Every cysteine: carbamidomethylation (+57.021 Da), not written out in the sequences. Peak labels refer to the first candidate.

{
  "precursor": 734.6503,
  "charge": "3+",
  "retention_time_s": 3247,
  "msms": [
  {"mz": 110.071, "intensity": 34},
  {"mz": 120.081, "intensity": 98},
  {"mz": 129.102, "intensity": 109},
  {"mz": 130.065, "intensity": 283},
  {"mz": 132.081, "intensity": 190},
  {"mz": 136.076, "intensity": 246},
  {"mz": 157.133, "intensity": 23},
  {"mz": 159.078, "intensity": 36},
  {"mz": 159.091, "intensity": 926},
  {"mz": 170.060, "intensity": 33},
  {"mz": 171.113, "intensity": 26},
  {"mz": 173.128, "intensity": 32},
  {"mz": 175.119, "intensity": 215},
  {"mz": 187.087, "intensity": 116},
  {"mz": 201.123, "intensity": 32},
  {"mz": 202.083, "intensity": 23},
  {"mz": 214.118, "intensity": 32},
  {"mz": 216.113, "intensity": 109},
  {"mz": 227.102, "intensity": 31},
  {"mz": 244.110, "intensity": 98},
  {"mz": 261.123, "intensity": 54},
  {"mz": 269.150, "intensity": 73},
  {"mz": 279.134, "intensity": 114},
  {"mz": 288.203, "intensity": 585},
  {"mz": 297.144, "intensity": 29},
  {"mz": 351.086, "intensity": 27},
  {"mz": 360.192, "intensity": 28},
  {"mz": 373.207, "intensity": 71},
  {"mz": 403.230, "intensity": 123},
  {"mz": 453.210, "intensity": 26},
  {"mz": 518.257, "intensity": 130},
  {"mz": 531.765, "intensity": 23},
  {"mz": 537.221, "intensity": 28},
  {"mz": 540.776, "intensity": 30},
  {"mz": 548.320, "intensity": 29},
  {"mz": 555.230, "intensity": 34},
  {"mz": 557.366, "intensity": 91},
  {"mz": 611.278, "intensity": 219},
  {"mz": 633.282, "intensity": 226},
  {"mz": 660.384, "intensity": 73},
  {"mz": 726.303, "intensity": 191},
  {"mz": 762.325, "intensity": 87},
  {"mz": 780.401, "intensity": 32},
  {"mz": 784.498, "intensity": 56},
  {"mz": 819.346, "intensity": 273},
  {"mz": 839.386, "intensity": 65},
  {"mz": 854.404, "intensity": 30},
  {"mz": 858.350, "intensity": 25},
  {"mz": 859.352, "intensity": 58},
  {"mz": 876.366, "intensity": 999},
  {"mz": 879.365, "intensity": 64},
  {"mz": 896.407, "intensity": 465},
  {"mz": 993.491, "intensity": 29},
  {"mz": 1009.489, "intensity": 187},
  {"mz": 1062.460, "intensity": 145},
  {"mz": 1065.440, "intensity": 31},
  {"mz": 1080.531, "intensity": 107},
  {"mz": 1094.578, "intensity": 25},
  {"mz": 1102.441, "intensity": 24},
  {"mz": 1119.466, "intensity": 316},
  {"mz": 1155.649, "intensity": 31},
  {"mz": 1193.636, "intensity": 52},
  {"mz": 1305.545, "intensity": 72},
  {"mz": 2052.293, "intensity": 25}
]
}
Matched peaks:
y1 +R: 175.12
y2 +L: 288.20
y3 +D: 403.23
y4 +D: 518.26
y5 +D: 633.28
y6 +E: 762.33
y7 +G: 819.35
y8 +G: 876.37
y10 +GW: 1119.47
y11 +W: 1305.55
b2 +VN: 214.12
y8-H2O: 858.35
y10-NH3: 1102.44
b8-NH3: 879.37
b9-NH3: 1065.44
int SN: 202.08
int WG-CO: 216.11
int WG: 244.11
immonium F: 120.08
immonium Y: 136.08
immonium W: 159.09
y8-H2O isotope: 859.35
Candidate peptides:
1. VNGFSNNYWGWGGEDDDLR at M+1 | probable
Share of listed intensity explained: 59%
Cleavages seen: 11 of 18
Species: Homo sapiens
Neutral mass: 2200.929 Da (M+1 peak)

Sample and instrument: Sample source (organism): Homo sapiens. The digest was prepared with trypsin. Fragmentation technique: HCD.